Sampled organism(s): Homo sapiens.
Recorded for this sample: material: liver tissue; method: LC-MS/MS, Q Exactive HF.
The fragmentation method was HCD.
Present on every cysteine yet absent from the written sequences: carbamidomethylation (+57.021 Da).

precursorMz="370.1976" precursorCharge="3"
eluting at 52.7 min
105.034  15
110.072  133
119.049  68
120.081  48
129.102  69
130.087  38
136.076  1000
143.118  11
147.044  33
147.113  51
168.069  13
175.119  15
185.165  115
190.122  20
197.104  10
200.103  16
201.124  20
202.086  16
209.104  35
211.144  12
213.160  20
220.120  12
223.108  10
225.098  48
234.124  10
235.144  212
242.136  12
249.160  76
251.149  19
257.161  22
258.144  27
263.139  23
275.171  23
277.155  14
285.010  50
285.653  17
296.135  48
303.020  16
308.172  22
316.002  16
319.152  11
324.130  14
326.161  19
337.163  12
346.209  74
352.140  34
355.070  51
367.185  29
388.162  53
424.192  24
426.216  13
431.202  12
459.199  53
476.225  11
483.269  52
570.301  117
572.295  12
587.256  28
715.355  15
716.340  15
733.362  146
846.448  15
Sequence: YVIYSHAQK, probability 0.99
Modified residues: none
Molecular formula: C52H77N13O14
Monoisotopic mass: 1107.5713 Da
Share of listed intensity explained: 81%
Bonds covered: 7 of 8
Species: Homo sapiens
Residues the ladder does not order: Y1-V2
Peak identities: 147.113 y1+ | 275.171 y2+ | 346.209 y3+ | 483.269 y4+ | 242.136 y4++ | 570.301 y5+ | 285.653 y5++ | 733.362 y6+ | 367.185 y6++ | 846.448 y7+ | 263.139 b2+ | 129.102 y1-H2O+ | 130.087 y1-NH3+ | 257.161 y2-H2O+ | 258.144 y2-NH3+ | 715.355 y6-H2O+ | 716.340 y6-NH3+ | 235.144 a2+ | 185.165 internal-VI-CO | 197.104 internal-SH-CO | 200.103 internal-AQ | 209.104 internal-HA | 213.160 internal-VI | 225.098 internal-SH | 249.160 internal-IY-CO | 277.155 internal-IY | 296.135 internal-SHA | 337.163 internal-HAQ | 388.162 internal-YSH | 424.192 internal-SHAQ | 459.199 internal-YSHA | 110.072 immonium H | 136.076 immonium Y